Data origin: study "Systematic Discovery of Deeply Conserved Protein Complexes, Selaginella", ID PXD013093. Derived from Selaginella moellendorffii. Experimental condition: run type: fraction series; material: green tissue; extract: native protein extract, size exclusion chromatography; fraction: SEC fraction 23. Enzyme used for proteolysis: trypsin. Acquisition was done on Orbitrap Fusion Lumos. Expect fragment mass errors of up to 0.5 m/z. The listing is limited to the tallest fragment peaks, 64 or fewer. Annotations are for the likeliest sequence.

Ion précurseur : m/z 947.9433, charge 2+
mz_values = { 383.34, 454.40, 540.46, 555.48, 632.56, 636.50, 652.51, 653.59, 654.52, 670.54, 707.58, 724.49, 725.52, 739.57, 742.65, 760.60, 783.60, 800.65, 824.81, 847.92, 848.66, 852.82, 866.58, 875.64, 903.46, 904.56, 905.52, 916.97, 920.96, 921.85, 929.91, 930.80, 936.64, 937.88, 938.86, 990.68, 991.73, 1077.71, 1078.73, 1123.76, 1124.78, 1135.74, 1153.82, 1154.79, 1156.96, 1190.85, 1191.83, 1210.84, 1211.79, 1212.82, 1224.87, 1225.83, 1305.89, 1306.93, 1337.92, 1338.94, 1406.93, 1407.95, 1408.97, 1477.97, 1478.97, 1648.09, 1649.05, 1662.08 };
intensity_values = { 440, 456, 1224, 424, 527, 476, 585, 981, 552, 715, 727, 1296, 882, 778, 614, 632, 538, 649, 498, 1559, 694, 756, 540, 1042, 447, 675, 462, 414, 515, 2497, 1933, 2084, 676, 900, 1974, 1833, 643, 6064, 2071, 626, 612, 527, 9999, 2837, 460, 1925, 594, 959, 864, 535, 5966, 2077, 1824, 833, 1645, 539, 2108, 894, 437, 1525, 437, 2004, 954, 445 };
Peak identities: 632.56 y5, 760.60 y6 +Q, 875.64 y7 +D, 990.68 y8 +D, 1077.71 y9 +S, 1190.85 y10 +I, 1305.89 y11 +D, 653.59 y11^2+, 1406.93 y12 +T, 1477.97 y13 +A, 739.57 y13^2+, 1648.09 y15 +GL, 824.81 y15^2+, 1135.74 b11, 742.65 y6-H2O, 800.65 b8-H2O, 991.73 y8 M+1, 1078.73 y9 M+1, 1191.83 y10 M+1, 1306.93 y11 M+1, 1407.95 y12 M+1, 1649.05 y15 M+1
Top hit: W(+3.99)GGLATDISDDQQDITR (prob. 0.90)
Mods: oxidation to kynurenine on W1
Formula: C78H123N23O32
Share of listed intensity explained: 36%
Neutral mass: 1893.872 Da
Residues whose order the peaks leave open: W1-G2, G3-L4, Q13-R17